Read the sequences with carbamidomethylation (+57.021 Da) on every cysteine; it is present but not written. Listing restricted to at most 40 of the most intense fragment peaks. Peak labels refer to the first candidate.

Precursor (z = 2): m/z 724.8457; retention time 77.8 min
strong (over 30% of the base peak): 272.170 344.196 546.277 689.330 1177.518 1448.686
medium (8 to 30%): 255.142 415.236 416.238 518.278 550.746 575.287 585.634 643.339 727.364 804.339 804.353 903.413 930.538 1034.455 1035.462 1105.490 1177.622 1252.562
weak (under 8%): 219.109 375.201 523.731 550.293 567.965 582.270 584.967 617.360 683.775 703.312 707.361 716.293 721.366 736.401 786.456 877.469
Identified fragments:
y2-NH3 255.142
y2 272.170
b3 344.196
b4 415.236
a5 518.278
b5 546.277
y6 689.330
y7 804.353
y8 903.413
y9 1034.455
y10 1105.490
b11 1177.518
y11 1252.562
precursor 1448.686
First choice: PVFAMVDTNSDPR
Match confidence: 99%
Other contenders: -
PTMs: none
Theoretical neutral mass: 1447.6766 Da
Precursor mass error: +0.2 ppm
Intensity explained: 65%
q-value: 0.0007
Residues whose order the peaks leave open: P1-V2, T8-D11, P12-R13

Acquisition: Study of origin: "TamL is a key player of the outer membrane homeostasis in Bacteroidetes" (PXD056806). Derived from Flavobacterium johnsoniae. Recorded for this sample: medium: CYE medium. Proteolysis: trypsin. The instrument was timsTOF Pro.